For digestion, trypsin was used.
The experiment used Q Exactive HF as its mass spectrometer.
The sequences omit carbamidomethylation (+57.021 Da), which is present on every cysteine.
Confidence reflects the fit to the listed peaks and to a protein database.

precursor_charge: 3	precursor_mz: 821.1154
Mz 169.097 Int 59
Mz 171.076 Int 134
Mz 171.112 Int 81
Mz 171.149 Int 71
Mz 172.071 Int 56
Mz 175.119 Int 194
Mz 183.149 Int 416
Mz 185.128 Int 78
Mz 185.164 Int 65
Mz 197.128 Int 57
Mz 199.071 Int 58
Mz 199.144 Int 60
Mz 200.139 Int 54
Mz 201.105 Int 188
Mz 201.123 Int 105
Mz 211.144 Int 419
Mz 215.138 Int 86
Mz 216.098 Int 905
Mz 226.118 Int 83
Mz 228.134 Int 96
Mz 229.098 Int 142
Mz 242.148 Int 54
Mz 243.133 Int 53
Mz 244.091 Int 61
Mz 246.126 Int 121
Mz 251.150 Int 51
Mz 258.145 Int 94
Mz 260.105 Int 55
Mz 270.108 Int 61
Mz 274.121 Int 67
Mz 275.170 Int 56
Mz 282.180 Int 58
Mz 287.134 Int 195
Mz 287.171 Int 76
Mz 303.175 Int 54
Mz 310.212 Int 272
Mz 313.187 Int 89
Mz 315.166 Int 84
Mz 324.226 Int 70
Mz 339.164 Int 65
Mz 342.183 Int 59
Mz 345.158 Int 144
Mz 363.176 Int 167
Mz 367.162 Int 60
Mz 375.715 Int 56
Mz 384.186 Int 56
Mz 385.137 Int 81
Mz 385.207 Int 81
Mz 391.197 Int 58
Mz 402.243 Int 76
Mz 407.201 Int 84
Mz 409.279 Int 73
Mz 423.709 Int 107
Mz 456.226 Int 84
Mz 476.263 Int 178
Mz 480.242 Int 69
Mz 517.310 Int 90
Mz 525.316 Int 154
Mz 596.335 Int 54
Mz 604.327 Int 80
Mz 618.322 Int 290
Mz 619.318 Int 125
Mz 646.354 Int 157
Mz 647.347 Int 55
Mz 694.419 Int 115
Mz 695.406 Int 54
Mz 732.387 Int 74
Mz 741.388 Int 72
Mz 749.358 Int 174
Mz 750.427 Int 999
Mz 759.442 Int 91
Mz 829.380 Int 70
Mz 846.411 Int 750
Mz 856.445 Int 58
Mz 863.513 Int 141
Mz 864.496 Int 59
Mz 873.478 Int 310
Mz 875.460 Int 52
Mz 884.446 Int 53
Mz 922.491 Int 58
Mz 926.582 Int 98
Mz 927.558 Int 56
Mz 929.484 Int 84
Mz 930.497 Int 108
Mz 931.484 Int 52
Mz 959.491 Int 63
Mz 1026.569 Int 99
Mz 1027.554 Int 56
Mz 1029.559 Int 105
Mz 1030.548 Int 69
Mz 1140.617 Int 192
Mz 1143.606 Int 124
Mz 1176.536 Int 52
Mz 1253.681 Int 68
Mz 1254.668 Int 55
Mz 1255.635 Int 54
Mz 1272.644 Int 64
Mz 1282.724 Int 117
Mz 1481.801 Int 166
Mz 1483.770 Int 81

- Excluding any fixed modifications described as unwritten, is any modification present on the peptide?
  None to report.

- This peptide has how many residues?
  22 amino acid residues.

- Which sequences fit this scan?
  TNAPIVVGLDPMLNYIPQHIQK 0.99

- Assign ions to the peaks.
  b2-NH3 = 199.071, b2 = 216.098, y2-NH3 = 258.145, b3-NH3 = 270.108, y2 = 275.170, int(API) = 282.180, b3 = 287.134, int(PIV) = 310.212, int(PML) = 342.183, int(PQH) = 363.176, b4-NH3 = 367.162, y6^2 = 375.715, b4 = 384.186, int(VGLD) = 385.207, int(LNY) = 391.197, int(PIVV) = 409.279, int(PMLN) = 456.226, int(IPQH) = 476.263, b5-NH3 = 480.242, y4 = 525.316, b6 = 596.335, b7 = 695.406, y12^2 = 741.388, y6 = 750.427, y7 = 863.513, y15-NH3^2 = 875.460, y8 = 1026.569, y9 = 1140.617, y10 = 1253.681, y12 = 1481.801
Likely also present: SGAVCLAYETVETDNHHLPLLIPMSEVAGR (4+, m/z 820.66): y1 = 175.119, y3 = 303.175, b4 = 315.166, y4 = 402.243, y6 = 618.322, y7 = 749.358, y8 = 846.411, y9 = 959.491